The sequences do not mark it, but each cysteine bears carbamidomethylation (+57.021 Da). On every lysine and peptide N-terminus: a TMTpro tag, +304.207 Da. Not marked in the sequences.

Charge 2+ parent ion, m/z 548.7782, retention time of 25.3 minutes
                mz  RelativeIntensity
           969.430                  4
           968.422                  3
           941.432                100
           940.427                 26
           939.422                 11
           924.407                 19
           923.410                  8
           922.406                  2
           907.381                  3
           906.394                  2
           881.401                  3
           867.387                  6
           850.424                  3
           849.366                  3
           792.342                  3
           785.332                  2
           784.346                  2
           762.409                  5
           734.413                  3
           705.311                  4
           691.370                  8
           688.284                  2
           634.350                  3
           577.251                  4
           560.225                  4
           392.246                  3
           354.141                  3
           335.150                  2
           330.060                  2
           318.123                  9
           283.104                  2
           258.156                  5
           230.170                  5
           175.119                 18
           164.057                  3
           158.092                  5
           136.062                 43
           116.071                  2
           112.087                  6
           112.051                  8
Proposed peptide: SQGGGACR
Conf.: 99%
Chemical formula: C36[13C]7H74N14[15N]2O15S | Error: +0.2 ppm | Matched intensity: 22% | Backbone bonds with an ion: 6 of 7 | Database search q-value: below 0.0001 | Protein match: Latent-transforming growth factor beta-binding protein 3 (LTBP3, Q9NS15) | Organism: Homo sapiens | Observed mass: 1095.542 Da | Stretches of unproven order: none
Peak identities: 175.119 (y1) | 335.150 (y2) | 577.251 (y6) | 705.311 (y7) | 392.246 (b1) | 634.350 (b4) | 691.370 (b5) | 762.409 (b6) | 158.092 (y1-NH3) | 318.123 (y2-NH3) | 560.225 (y6-NH3) | 688.284 (y7-NH3) | 734.413 (a6) | 112.087 (imm. R-NH3)

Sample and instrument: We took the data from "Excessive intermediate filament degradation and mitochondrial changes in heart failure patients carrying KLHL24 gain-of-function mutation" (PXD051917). The sample comes from Homo sapiens. Digested with trypsin. Instrument: Orbitrap Exploris 480, HCD.